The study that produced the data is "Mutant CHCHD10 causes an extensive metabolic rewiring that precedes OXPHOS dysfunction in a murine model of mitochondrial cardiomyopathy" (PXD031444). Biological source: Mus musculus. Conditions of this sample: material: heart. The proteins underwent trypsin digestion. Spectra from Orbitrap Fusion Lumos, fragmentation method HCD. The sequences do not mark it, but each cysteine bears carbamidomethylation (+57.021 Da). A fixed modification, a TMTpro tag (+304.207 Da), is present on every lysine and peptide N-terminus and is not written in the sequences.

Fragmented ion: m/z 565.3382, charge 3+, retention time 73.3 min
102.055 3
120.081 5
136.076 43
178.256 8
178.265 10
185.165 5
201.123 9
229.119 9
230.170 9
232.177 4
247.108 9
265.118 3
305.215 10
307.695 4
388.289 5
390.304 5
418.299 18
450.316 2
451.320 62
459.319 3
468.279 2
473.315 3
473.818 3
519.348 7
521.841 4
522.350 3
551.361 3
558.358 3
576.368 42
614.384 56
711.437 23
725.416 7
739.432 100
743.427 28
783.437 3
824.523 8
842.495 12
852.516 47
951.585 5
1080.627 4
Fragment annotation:
ion	m/z
y(1)	451.320
y(2)	614.384
y(2)^2	307.695
y(3)	743.427
y(4)	842.495
b(1)	418.299
b(2)	519.348
b(3)	576.368
b(4)	739.432
b(5)	852.516
b(6)	951.585
b(7)	1080.627
y(3)-H2O	725.416
b(3)-H2O	558.358
a(1)	390.304
a(4)	711.437
a(5)	824.523
internal VE-CO	201.123
internal VE	229.119
imm. E	102.055
imm. Y	136.076
tag ion	305.215
Sequences that fit:
  ITGYIVEYK, secure
Modifications: only the fixed ones
Molecular formula: C68[13C]14H130N12[15N]4O21
Error: -1.2 ppm
Share of listed intensity explained: 86%
Bonds covered: 8 of 8
Taxon: Mus musculus